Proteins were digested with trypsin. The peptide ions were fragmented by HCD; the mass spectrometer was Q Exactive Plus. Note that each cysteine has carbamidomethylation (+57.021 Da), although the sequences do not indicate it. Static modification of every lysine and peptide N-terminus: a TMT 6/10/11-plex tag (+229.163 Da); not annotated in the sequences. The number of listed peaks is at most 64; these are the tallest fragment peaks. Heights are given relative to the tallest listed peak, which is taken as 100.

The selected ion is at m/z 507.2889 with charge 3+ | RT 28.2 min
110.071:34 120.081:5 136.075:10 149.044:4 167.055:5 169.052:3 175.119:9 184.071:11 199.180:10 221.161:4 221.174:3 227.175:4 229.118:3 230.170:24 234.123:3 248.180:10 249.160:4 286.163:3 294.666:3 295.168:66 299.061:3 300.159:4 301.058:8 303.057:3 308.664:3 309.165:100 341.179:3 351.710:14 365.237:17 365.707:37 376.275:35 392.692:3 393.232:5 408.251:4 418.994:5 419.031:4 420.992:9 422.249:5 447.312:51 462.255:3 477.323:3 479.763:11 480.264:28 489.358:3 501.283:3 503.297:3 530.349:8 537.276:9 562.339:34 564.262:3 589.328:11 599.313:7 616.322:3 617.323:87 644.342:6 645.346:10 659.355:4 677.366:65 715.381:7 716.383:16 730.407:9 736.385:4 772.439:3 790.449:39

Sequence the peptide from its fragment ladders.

The neutral mass is 1518.845 Da for the 3+ precursor at m/z 507.2889.

y ladder as read from the C-terminus, with water plus a proton (19.018) as the base:
y1 376.275: +357.257 = K(+229.16)
y2 447.312: +71.037 = A
y3 562.339: +115.027 = D
y4 677.366: +115.027 = D
y5 790.449: +113.083 = L/I
From the final y ion to the whole peptide (MH+): 729.40 = an unresolved gap

b ladder (N-terminus first), start = proton (1.007):
b1 393.232: +392.225 = Y with the terminal +229.16
b2 480.264: +87.032 = S
b3 617.323: +137.059 = H
b4 730.407: +113.084 = L/I

Matched peptide: YSHLLDDAK. Calculated mass: 1518.845 Da. The ladders do not distinguish L from I.

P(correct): 99%
Peak annotations:
* 376.275 = y_1
* 447.312 = y_2
* 562.339 = y_3
* 677.366 = y_4
* 790.449 = y_5
* 393.232 = b_1
* 480.264 = b_2
* 617.323 = b_3
* 309.165 = b_3²⁺
* 730.407 = b_4
* 365.707 = b_4²⁺
* 422.249 = b_5²⁺
* 479.763 = b_6²⁺
* 537.276 = b_7²⁺
* 659.355 = y_4-H2O
* 772.439 = y_5-H2O
* 462.255 = b_2-H2O
* 599.313 = b_3-H2O
* 300.159 = b_3-H2O²⁺
* 365.237 = a_1
* 589.328 = a_3
* 501.283 = precursor-H2O³⁺
* 199.180 = int. LL-CO
* 227.175 = int. LL
* 229.118 = int. LD
* 110.071 = H immonium
* 136.075 = Y immonium
* 230.170 = cleaved tag